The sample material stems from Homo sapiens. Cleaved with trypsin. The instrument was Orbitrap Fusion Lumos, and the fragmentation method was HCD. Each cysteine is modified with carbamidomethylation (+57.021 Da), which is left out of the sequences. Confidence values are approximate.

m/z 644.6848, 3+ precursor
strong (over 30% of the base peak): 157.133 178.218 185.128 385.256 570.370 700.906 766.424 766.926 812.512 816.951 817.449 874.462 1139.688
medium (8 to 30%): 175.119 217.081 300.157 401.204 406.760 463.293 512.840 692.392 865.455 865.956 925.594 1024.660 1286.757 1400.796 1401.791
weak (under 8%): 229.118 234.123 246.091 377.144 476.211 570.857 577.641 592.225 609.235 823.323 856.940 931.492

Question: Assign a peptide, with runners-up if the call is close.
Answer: {"ALDTMNFDVIK[GG]GKPIR": 0.98}

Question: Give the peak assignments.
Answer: {"874.462": "y14^2", "157.133": "a2", "700.906": "y11^2", "570.370": "y5", "385.256": "y3", "817.449": "y13^2 13C", "1139.688": "y9", "766.926": "y12^2 13C", "185.128": "b2", "812.512": "y6", "766.424": "y12^2", "816.951": "y13^2", "865.956": "y14-17^2", "925.594": "y7", "1024.660": "y8", "300.157": "b3", "512.840": "y8^2", "692.392": "y11-17^2", "865.455": "y14-18^2", "1401.791": "y11 13C", "1286.757": "y10", "175.119": "y1", "217.081": "int. DT", "401.204": "b4", "1400.796": "y11", "406.760": "y6^2", "476.211": "int. NFDV", "246.091": "int. MN", "377.144": "int. NFD", "229.118": "int. LD"}

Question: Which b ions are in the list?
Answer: b2, b3 and b4.

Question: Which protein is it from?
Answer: Polyadenylate-binding protein 4 (PABPC4, Q13310), residues 68 to 83.

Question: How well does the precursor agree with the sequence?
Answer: Against the calculated m/z of 644.6839, the error is +1.4 ppm.

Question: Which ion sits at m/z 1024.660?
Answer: m/z 1024.660 corresponds to y8, i.e. the last 8 residues (VIKGKPIR), charge 1+.